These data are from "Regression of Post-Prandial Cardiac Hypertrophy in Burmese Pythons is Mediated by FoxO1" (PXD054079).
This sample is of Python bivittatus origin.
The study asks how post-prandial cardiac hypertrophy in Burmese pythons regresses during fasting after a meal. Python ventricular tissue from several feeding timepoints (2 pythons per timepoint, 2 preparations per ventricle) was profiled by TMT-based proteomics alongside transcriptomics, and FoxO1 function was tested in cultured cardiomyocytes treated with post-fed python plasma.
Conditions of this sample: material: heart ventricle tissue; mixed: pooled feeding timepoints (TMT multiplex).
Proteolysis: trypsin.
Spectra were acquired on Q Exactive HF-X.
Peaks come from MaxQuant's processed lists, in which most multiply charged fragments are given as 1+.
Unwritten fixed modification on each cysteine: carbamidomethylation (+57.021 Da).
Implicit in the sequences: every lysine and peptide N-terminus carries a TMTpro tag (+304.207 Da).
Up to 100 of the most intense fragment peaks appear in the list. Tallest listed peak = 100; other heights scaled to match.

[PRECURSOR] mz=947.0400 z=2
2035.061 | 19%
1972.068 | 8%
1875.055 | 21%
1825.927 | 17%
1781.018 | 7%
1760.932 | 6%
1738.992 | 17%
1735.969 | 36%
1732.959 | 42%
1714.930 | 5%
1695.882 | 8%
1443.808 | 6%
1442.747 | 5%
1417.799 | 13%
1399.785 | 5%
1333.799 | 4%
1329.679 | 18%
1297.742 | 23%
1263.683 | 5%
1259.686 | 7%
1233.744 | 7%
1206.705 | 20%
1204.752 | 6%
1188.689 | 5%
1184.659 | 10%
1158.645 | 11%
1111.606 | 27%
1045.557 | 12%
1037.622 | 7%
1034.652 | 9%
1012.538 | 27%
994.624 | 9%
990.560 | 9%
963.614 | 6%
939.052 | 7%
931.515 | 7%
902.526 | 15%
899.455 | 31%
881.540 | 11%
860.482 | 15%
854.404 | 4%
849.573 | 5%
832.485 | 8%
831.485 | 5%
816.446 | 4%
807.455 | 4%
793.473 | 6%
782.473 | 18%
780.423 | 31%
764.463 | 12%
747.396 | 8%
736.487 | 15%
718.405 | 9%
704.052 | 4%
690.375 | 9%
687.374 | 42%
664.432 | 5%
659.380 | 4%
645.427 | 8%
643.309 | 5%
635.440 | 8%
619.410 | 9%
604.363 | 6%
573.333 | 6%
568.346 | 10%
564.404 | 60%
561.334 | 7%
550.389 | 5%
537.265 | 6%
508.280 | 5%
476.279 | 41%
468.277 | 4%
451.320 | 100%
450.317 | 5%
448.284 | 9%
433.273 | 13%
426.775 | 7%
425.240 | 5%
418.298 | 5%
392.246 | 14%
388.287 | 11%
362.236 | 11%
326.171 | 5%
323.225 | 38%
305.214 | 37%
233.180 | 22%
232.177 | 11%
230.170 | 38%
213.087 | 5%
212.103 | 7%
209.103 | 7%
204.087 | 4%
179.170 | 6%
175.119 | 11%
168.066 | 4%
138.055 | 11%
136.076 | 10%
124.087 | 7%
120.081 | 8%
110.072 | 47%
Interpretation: GNPNPDIVW[Dioxidation]LK (probable)
Modified residues: dioxidation on W9; Calculated monoisotopic mass: 1892.0653 Da; Precursor error: +0.1 ppm; Cleavages seen: 9 of 10; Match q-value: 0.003
Ion assignments: {"451.320": "y1+", "564.404": "y2+", "687.374": "b4+", "476.279": "b2+", "305.214": "tag ion", "899.455": "b6+", "1012.538": "b7+", "1111.606": "b8+", "1206.705": "y7+", "782.473": "y3+", "1329.679": "b9+", "1417.799": "y9+", "764.463": "y3-H2O+", "362.236": "b1+", "881.540": "y4+", "448.284": "a2+", "994.624": "y5+", "537.265": "int(PNPDI)", "573.333": "b3+", "1188.689": "y7-H2O+", "1442.747": "b10+", "643.309": "int(PDIVW[Dioxidation])", "326.171": "int(PDI)", "1399.785": "y9-H2O+", "425.240": "int(PDIV)", "659.380": "a4+"}